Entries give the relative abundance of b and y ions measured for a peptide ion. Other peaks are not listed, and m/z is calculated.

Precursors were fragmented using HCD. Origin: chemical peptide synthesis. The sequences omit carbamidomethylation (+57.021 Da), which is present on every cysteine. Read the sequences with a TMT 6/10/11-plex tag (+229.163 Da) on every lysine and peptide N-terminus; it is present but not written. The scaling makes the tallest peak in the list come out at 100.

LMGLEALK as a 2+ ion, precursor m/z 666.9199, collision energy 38
343.254 <100.00> [b1]
376.276 <79.00> [y1]
474.295 <48.00> [b2]
489.360 <36.01> [y2]
531.316 <39.99> [b3]
560.397 <56.01> [y3]
644.400 <37.01> [b4]
689.440 <37.01> [y4]
773.443 <56.98> [b5]
802.524 <13.00> [y5]
844.480 <47.00> [b6]
859.545 <47.00> [y6]
957.564 <24.00> [b7]
990.586 <54.98> [y7]

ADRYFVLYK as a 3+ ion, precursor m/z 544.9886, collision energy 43
286.671 <45.00> [b3²⁺]
301.207 <32.01> [b1]
368.203 <9.00> [b4²⁺]
376.276 <95.02> [y1]
416.234 <37.01> [b2]
441.737 <25.00> [b5²⁺]
491.271 <25.00> [b6²⁺]
531.315 <3.00> [y6²⁺]
539.339 <100.00> [y2]
547.813 <18.01> [b7²⁺]
609.366 <18.01> [y7²⁺]
629.345 <6.00> [b8²⁺]
652.423 <58.01> [y3]
666.879 <3.00> [y8²⁺]
751.492 <18.99> [y4]
882.467 <5.00> [b5]
898.560 <7.00> [y5]
981.536 <8.00> [b6]
1061.623 <7.00> [y6]
1094.620 <5.00> [b7]
1257.683 <2.00> [b8]

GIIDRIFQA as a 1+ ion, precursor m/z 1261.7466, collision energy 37
287.192 <32.01> [b1]
400.276 <56.01> [b2]
513.360 <38.99> [b3]
628.387 <100.00> [b4]
634.367 <97.02> [y5]
784.488 <28.00> [b5]
1044.640 <16.00> [b7]